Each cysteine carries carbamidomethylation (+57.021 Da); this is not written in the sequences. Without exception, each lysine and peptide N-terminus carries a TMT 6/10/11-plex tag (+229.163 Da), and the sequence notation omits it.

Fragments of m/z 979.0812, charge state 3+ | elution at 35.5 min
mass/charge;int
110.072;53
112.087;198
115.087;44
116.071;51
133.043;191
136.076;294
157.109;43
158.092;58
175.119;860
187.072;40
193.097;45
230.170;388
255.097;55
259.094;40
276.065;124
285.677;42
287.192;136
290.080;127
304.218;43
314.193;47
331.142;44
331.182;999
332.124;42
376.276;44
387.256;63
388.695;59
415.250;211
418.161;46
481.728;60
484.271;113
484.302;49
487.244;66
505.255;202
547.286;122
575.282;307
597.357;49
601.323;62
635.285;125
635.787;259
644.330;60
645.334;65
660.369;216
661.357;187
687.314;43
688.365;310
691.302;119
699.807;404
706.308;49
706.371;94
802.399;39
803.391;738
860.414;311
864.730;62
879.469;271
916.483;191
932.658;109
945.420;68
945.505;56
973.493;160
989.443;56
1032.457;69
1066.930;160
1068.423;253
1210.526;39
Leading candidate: GQCLN(deam)GLCECDEGYSGEDCGIRR
Certainty: confident
PTMs: deamidation on N5
Chemical formula: C112[13C]4H184N35[15N]O45S4
Precursor error: +0.5 ppm
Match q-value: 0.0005
Species: Mus musculus
Ions assigned: R-NH3 immonium = 112.087; C(cam) immonium = 133.043; Y immonium = 136.076; y1-H2O = 157.109; y1-NH3 = 158.092; y1 = 175.119; int. EG = 187.072; tag ion = 230.170; int. CD = 276.065; b1 = 287.192; int. CE = 290.080; y2-NH3 = 314.193; int. GLC = 331.142; y5(2+) = 331.182; a2 = 387.256; y6(2+) = 388.695; b2 = 415.250; y8(2+) = 481.728; y4-NH3 = 484.302; int. CGIR = 487.244; a3 = 547.286; b3 = 575.282; y11(2+) = 635.285; y5-NH3 = 644.330; a4 = 660.369; y5 = 661.357; b4 = 688.365; y12(2+) = 699.807; b5 = 803.391; b6 = 860.414; y8-NH3 = 945.420; a7 = 945.505; b7 = 973.493; y9-NH3 = 1032.457; y18(2+) = 1066.930

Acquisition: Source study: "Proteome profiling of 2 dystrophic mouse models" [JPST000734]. The specimen is from Mus musculus. Sample details: strain: C57BL/6 background; material: tibialis anterior muscle; health: mixed: healthy and Duchenne muscular dystrophy models; time: 16 weeks of age; multiplexed genotypes: wild type, mdx, mdx52 (3 mice each); fraction: IEF fraction 08. Protease: trypsin. MS/MS on Q Exactive, fragmentation by HCD.